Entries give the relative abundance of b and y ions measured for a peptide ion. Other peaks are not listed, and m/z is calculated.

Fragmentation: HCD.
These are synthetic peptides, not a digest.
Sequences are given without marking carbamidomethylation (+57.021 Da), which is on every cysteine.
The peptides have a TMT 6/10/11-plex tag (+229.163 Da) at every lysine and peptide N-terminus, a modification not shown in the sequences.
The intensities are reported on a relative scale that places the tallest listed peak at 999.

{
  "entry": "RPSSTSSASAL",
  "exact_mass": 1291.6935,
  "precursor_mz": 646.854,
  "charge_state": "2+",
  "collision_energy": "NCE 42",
  "mass_to_charge": [132.102, 203.139, 290.171, 379.722, 386.271, 423.238, 466.754, 502.272, 545.788, 581.307, 657.388, 758.436, 845.468, 932.500, 1003.537, 1090.569, 1161.606],
  "height": [440, 340, 30, 50, 250, 260, 999, 919, 819, 180, 30, 30, 80, 240, 170, 150, 30],
  "annotation": ["y1", "y2", "y3", "b5++", "b1", "b6++", "b7++", "b8++", "b9++", "b10++", "b4", "b5", "b6", "b7", "b8", "b9", "b10"]
}

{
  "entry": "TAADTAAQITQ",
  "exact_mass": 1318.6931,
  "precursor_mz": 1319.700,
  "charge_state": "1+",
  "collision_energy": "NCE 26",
  "mass_to_charge": [248.124, 331.218, 402.255, 473.292, 489.267, 588.319, 689.367, 760.404, 831.441, 959.500, 1072.584, 1173.631],
  "height": [10, 30, 50, 60, 10, 350, 160, 330, 460, 919, 999, 500],
  "annotation": ["y2", "b1", "b2", "b3", "y4", "b4", "b5", "b6", "b7", "b8", "b9", "b10"]
}

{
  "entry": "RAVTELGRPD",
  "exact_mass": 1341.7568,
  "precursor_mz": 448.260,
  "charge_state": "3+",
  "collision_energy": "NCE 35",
  "mass_to_charge": [134.045, 193.639, 229.158, 231.098, 278.692, 386.271, 387.199, 393.737, 444.220, 450.279, 478.790, 557.304, 686.347, 786.467, 787.394, 886.463],
  "height": [100, 300, 120, 999, 50, 80, 70, 490, 639, 200, 370, 869, 350, 60, 220, 130],
  "annotation": ["y1", "b1++", "b2++", "y2", "b3++", "b1", "y3", "b5++", "y4", "b6++", "b7++", "y5", "y6", "b5", "y7", "y8"]
}

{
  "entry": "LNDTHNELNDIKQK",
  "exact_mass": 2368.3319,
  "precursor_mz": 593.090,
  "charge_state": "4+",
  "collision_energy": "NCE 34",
  "mass_to_charge": [343.254, 376.276, 405.719, 431.300, 457.297, 462.740, 487.842, 504.334, 527.262, 545.355, 566.330, 572.324, 583.804, 600.012, 602.377, 640.825, 658.919, 673.372, 676.369, 698.339, 723.440, 780.461, 810.431],
  "height": [49, 97, 195, 122, 49, 317, 390, 73, 390, 146, 171, 999, 97, 292, 536, 24, 439, 341, 49, 73, 317, 512, 73],
  "annotation": ["b1", "y1", "b5++", "y3++", "b2", "b6++", "y4++", "y2", "b7++", "y5++", "y10+++", "b3", "b8++", "y11+++", "y6++", "b9++", "y7++", "b4", "y13+++", "b10++", "y8++", "y9++", "b5"]
}